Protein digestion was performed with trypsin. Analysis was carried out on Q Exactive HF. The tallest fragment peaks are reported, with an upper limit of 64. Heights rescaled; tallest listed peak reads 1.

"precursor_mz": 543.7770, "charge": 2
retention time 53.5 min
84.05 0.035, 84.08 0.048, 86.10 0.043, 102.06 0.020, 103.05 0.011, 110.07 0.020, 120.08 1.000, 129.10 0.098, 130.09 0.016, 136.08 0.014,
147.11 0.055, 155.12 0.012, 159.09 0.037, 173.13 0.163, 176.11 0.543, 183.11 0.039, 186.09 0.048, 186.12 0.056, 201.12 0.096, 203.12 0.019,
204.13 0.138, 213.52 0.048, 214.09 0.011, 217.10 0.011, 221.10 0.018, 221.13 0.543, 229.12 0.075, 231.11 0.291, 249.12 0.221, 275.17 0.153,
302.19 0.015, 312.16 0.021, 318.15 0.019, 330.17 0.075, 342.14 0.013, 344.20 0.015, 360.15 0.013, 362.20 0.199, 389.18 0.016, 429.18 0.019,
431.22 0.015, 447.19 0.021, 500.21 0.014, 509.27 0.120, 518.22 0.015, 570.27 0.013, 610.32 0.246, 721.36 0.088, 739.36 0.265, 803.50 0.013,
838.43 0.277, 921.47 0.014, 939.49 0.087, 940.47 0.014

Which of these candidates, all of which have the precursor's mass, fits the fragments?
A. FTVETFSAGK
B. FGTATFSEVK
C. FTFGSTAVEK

A (FTVETFSAGK). Count the b and y ions that match: 10 for A, 2 for B and 4 for C.

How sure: almost certain, 99%
Ions assigned:
F immonium	120.08
a2	221.13
b2-H2O	231.11
y8	838.43
y7	739.36
y6	610.32
b2	249.12
y4	362.20
int(TV-CO)	173.13
y3	275.17
y2	204.13
y5	509.27
y1-H2O	129.10
int(TV)	201.12
y7-H2O	721.36
y9	939.49
int(VE)	229.12
y2-H2O	186.12
y1	147.11
K-NH3 immonium	84.08
int(TV-H2O)	183.11
E-H2O immonium	84.05
E immonium	102.06
y1-NH3	130.09
y4-H2O	344.20
y9-H2O	921.47